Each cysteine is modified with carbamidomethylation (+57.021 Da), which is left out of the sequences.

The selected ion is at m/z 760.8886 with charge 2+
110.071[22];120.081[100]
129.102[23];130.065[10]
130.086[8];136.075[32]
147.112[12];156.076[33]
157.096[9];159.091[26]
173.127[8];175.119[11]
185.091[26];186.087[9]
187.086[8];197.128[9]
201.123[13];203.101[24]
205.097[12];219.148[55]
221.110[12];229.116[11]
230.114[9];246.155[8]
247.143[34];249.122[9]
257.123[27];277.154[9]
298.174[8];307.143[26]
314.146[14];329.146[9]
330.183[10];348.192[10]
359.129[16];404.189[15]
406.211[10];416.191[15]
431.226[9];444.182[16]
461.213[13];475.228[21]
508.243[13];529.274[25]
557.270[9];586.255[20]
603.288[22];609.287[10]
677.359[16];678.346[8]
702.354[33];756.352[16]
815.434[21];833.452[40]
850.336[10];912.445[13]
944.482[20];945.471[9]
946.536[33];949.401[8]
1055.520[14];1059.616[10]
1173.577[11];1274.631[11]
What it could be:
1. VFTTQELVQAFTH: 99%
Chemical formula: C70H105N17O21
Monoisotopic mass: 1519.7671 Da
Error: -2.9 ppm
Explained intensity: 49%
Neutral mass: 1519.763 Da
Residues whose order the peaks leave open: V1-F2, T4-Q5
Peak assignments: 110.071 [immonium H], 120.081 [immonium F], 156.076 [y1], 185.091 [int(TT-H2O)], 203.101 [int(TT)], 219.148 [a2], 230.114 [int(TQ)], 247.143 [b2], 249.122 [int(FT)], 257.123 [y2], 330.183 [b3-H2O], 348.192 [b3], 404.189 [y3], 431.226 [b4-H2O], 475.228 [y4], 586.255 [y5-NH3], 603.288 [y5], 702.354 [y6], 815.434 [y7], 944.482 [y8], 1055.520 [y9-NH3], 1173.577 [y10], 1274.631 [y11]

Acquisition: The sample derives from Homo sapiens. The fragmentation method was HCD.